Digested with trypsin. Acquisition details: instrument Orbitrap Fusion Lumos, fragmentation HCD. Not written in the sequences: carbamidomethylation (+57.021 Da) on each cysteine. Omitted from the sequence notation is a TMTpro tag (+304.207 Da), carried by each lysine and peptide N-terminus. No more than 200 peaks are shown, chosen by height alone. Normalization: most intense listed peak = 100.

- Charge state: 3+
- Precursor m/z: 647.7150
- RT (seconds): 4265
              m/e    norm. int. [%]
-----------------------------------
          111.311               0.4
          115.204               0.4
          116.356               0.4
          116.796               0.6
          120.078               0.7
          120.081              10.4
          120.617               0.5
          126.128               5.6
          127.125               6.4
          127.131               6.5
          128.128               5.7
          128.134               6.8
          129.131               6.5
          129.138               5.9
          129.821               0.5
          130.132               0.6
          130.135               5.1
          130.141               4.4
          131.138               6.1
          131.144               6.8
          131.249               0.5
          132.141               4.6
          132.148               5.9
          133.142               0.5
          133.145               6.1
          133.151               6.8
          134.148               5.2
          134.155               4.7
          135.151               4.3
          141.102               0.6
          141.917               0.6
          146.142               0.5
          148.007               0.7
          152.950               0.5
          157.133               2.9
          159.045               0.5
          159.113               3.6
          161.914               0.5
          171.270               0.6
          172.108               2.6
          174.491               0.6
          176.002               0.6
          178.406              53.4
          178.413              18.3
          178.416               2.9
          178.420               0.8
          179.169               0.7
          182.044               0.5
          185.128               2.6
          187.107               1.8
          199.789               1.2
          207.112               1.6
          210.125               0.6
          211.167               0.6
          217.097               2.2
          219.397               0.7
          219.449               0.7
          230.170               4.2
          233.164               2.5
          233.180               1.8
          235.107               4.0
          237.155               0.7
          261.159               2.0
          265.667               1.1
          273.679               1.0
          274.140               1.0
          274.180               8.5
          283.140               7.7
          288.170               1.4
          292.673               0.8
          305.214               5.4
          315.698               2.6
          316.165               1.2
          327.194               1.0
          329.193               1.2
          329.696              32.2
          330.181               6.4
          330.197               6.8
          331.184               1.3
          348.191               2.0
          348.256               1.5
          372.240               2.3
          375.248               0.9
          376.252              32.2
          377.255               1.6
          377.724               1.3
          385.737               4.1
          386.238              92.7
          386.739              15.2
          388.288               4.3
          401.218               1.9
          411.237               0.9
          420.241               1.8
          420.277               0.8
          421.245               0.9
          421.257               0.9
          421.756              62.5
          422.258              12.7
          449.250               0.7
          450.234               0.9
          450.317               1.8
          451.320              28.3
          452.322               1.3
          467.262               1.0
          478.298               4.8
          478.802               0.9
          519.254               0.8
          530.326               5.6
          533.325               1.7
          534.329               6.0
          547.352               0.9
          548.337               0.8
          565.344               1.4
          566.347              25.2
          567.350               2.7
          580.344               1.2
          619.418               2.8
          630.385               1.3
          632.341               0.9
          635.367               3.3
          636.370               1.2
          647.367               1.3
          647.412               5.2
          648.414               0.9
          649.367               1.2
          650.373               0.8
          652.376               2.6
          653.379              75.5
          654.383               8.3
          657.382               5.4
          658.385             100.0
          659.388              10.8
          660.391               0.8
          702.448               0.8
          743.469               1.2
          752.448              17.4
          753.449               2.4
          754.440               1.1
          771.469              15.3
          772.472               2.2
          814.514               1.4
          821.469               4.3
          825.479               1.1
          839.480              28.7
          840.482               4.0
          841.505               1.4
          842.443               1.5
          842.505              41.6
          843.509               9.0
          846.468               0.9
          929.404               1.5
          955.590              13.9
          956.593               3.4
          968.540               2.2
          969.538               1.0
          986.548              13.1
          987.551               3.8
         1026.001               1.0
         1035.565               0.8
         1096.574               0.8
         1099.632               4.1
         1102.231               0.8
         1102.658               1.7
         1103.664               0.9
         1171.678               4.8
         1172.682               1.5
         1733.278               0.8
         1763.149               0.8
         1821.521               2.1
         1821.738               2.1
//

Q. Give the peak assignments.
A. F immonium at 120.081 | reporter at 126.128 | reporter at 127.125 | reporter at 127.131 | reporter at 128.128 | reporter at 128.134 | reporter at 129.131 | reporter at 129.138 | reporter at 130.132 | reporter at 130.135 | reporter at 130.141 | reporter at 131.138 | reporter at 131.144 | reporter at 132.141 | reporter at 132.148 | reporter at 133.142 | reporter at 133.145 | reporter at 133.151 | reporter at 134.148 | reporter at 134.155 | reporter at 135.151 | internal LA-CO at 157.133 | internal SV-CO at 159.113 | internal LA at 185.128 | internal SV at 187.107 | internal FS-CO at 207.112 | internal FS-H2O at 217.097 | internal LF-CO at 233.164 | internal FS at 235.107 | internal LF at 261.159 | internal SVS at 274.140 | internal PGQ at 283.140 | cleaved tag at 305.214 | y3++ at 327.194 | internal LFS-H2O at 330.181 | internal LFS-H2O iso1 at 331.184 | internal LFS at 348.191 | a1+ at 348.256 | b1+ at 376.252 | b1+ iso1 at 377.255 | y5-H2O++ at 411.237 | y5++ at 420.241 | y1+ at 451.320 | y1+ iso1 at 452.322 | internal PGQLA at 467.262 | b3+ at 530.326 | y2-H2O+ at 548.337 | y2+ at 566.347 | y2+ iso1 at 567.350 | internal PGQLAL at 580.344 | a4+ at 630.385 | y3-H2O+ at 635.367 | y3-H2O+ iso1 at 636.370 | y3+ at 653.379 | y3+ iso1 at 654.383 | b4+ at 658.385 | b4+ iso1 at 659.388 | b4+ iso2 at 660.391 | a5+ at 743.469 | y4+ at 752.448 | y4+ iso1 at 753.449 | b5-NH3+ at 754.440 | b5+ at 771.469 | b5+ iso1 at 772.472 | a6+ at 814.514 | y5-H2O+ at 821.469 | b6-NH3+ at 825.479 | y5+ at 839.480 | y5+ iso1 at 840.482 | b6+ at 842.505 | b6+ iso1 at 843.509 | b7+ at 955.590 | b7+ iso1 at 956.593 | y6-H2O+ at 968.540 | y6-H2O+ iso1 at 969.538 | y6+ at 986.548 | y6+ iso1 at 987.551 | y7+ at 1099.632 | b8+ at 1102.658 | b8+ iso1 at 1103.664 | b9-H2O+ at 1171.678 | b9-H2O+ iso1 at 1172.682

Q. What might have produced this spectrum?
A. APGQLALFSVSDK
How sure: high

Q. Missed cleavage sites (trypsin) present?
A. It has none.

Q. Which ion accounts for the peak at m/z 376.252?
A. The identity of the m/z 376.252 peak is b1+: the first residue (A), charge 1+.

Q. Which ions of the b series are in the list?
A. b1, b3, b4, b5, b6, b7 and b8.